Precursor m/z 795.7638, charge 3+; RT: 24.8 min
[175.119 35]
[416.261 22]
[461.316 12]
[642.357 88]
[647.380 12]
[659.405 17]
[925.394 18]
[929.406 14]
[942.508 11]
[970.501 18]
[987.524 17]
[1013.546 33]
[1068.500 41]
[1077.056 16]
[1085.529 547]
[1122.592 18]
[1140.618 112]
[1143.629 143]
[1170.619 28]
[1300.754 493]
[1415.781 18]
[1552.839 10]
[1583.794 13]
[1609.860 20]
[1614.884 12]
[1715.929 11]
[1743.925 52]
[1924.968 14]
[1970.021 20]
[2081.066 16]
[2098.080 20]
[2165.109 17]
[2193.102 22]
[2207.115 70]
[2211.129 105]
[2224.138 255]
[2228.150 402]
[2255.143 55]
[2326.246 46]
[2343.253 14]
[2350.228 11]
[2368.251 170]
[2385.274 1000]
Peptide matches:
1. [TMTpro]-RGEEGHDPK[TMTpro]EPEQLR: 99%
Elemental formula: C89[13C]14H167N27[15N]4O33
Theoretical neutral mass: 2384.2694 Da
Share of listed intensity explained: 61%
Cleavages seen: 11 of 14
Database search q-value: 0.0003
Precursor neutral mass: 2384.270 Da
Assigned peaks: 175.119 (y1); 416.261 (y3); 461.316 (b1); 642.357 (y5); 647.380 (b3); 659.405 (int(PK[TMTpro]E)); 942.508 (a6); 970.501 (b6); 1068.500 (b7-17); 1085.529 (b7); 1300.754 (y8); 1415.781 (y9); 1552.839 (y10); 1609.860 (y11); 1614.884 (b9); 1715.929 (a10); 1743.925 (b10); 1924.968 (y14); 1970.021 (b12); 2081.066 (b13-17); 2098.080 (b13); 2385.274 (prec)

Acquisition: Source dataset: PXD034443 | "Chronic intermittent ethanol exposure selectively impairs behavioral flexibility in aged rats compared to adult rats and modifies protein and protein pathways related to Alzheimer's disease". The analysed material came from Rattus norvegicus. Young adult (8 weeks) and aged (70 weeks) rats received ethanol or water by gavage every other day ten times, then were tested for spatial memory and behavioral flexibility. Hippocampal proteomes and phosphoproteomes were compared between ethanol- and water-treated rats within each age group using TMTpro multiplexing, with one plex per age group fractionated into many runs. Conditions of this sample: material: hippocampus; time: aged (70 weeks old at start); tmt mix: ethanol gavage and water gavage rats; fraction: 13. Enzyme: trypsin. Measured on Q Exactive HF.